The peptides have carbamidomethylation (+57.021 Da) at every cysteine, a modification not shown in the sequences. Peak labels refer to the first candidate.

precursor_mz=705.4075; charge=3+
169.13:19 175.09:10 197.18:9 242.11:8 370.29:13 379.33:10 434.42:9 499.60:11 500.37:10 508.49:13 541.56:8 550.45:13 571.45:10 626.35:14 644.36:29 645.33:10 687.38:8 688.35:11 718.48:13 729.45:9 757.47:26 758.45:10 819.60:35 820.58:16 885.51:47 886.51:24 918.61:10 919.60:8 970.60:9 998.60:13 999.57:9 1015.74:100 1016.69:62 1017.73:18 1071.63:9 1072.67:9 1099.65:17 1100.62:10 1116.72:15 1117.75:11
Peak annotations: 175.09 = y1 +R, 571.45 = y5, 718.48 = y6 +F, 819.60 = y7 +T, 918.61 = y8 +V, 1015.74 = y9 +P, 508.49 = y9^2, 1116.72 = y10 +T, 644.36 = b6, 757.47 = b7 +L, 379.33 = b7^2, 885.51 = b8 +Q, 998.60 = b9 +L, 1099.65 = b10 +T, 626.35 = b6-H2O, 541.56 = b10-H2O^2, 729.45 = a7, 499.60 = y9-H2O^2 or b9^2, 970.60 = b18^2 or y18-H2O^2, 645.33 = b6+i, 758.45 = b7+i, 820.58 = y7+i, 886.51 = b8+i, 999.57 = b9+i, 1016.69 = y9+i, 1100.62 = b10+i, 1117.75 = y10+i
Putative peptide: REEAGTLQLTPVTFAVLIR 0.99
Formula: C95H160N26O28
Calculated monoisotopic mass: 2113.1895 Da
Intensity explained: 79%
Bonds covered: 10 of 18
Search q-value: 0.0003
Observed mass: 2113.201 Da

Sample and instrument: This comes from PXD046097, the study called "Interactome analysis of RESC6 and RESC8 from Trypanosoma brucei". Origin (species): Trypanosoma brucei. Experimental condition: strain: procyclic form 29-13; material: mitochondrial extract; extract: streptavidin pulldown of biotinylated proteins; genotype: RESC6-TurboID, RESC14 RNAi. The proteins underwent trypsin digestion. Mass spectrometer Orbitrap Fusion Lumos, fragmentation HCD. Fragment masses are of low resolution, good to about 0.5 m/z.